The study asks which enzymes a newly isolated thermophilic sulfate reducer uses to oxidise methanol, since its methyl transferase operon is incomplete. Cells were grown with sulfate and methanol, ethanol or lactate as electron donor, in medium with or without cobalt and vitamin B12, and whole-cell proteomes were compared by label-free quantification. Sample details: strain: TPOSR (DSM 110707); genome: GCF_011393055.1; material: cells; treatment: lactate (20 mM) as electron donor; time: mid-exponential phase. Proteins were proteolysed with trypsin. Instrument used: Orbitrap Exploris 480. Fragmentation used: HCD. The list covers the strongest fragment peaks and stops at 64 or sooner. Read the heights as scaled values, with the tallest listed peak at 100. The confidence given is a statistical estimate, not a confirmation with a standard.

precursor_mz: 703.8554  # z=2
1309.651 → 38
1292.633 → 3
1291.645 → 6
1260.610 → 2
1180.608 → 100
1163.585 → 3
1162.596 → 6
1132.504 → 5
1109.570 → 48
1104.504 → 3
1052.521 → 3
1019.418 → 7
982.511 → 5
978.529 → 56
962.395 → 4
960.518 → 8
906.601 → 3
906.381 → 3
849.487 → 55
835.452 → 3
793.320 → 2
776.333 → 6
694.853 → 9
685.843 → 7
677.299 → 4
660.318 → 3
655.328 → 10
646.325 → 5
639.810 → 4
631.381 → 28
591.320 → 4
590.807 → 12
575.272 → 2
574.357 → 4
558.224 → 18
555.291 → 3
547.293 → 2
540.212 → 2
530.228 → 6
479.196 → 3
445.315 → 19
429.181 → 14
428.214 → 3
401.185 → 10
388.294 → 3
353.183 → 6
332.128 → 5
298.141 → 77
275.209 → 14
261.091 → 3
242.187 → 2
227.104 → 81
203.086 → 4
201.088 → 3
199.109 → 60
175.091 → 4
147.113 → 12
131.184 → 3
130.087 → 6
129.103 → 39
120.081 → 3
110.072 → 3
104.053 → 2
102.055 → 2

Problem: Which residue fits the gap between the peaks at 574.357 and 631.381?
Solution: The spacing of 57.024 matches glycine (G), whose residue mass is 57.021.

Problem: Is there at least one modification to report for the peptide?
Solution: No modifications to list.

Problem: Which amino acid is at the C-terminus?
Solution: That is lysine (K).

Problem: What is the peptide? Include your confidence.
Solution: PEAMEFAGEGLKK
ID confidence: 99%

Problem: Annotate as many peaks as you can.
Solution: E immonium = 102.06, M immonium = 104.05, F immonium = 120.08, y1-H2O = 129.10, y1-NH3 = 130.09, y1 = 147.11, int(AM-CO) = 175.09, a2 = 199.11, int(EA) = 201.09, int(AM) = 203.09, b2 = 227.10, int(LK) = 242.19, int(ME) = 261.09, y2 = 275.21, b3 = 298.14, int(EAM) = 332.13, y3 = 388.29, a4 = 401.19, b4 = 429.18, y4 = 445.32, int(AMEF) = 479.20, a5 = 530.23, b5-H2O = 540.21, y10^2 = 555.29, b5 = 558.22, y5 = 574.36, y11^2 = 590.81, y6 = 631.38, y12-H2O^2 = 646.33, y12^2 = 655.33, parent-H2O^2 = 694.85, b7 = 776.33, y8 = 849.49, y9-H2O = 960.52, b9 = 962.40, y9 = 978.53, b10 = 1019.42, a11 = 1104.50, y10 = 1109.57, b11 = 1132.50, y11-H2O = 1162.60, y11-NH3 = 1163.59, y11 = 1180.61, y12-H2O = 1291.65, y12-NH3 = 1292.63, y12 = 1309.65

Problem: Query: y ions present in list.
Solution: y1, y2, y3, y4, y5, y6, y8, y9, y10, y11 and y12.

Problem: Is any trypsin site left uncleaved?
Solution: n = 1; after K12.

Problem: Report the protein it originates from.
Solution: Carbon monoxide dehydrogenase (SAMN02745219_00985, A0A1M6DNM0, Desulfofundulus thermosubterraneus), residues 511 to 523.

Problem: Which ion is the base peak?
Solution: m/z: 1180.608 | Ion: y11 | Description: the last 11 residues (AMEFAGEGLKK), charge 1+